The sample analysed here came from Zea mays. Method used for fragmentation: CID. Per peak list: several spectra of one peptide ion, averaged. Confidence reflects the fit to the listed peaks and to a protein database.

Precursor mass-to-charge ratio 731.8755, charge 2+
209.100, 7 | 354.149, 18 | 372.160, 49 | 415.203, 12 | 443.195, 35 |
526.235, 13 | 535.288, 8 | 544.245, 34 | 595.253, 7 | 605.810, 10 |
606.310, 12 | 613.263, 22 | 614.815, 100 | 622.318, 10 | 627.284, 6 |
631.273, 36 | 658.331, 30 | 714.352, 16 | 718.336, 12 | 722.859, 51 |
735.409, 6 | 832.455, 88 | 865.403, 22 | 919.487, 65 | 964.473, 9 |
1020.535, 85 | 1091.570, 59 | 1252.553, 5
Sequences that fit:
- FSHATSPLSNVFR (confidence 99%)
Modified residues: none
Matched intensity: 90%
Peak assignments: y4+ 535.288; y5+ 622.318; y6+ 735.409; y7+ 832.455; y8+ 919.487; y9+ 1020.535; y10+ 1091.570; y11++ 614.815; y12++ 658.331; b3+ 372.160; b4+ 443.195; b5+ 544.245; b6+ 631.273; y11-H2O++ 605.810; y11-NH3++ 606.310; b3-H2O+ 354.149; b5-H2O+ 526.235; b6-H2O+ 613.263; a4+ 415.203; precursor-H2O++ 722.859; internal HA 209.100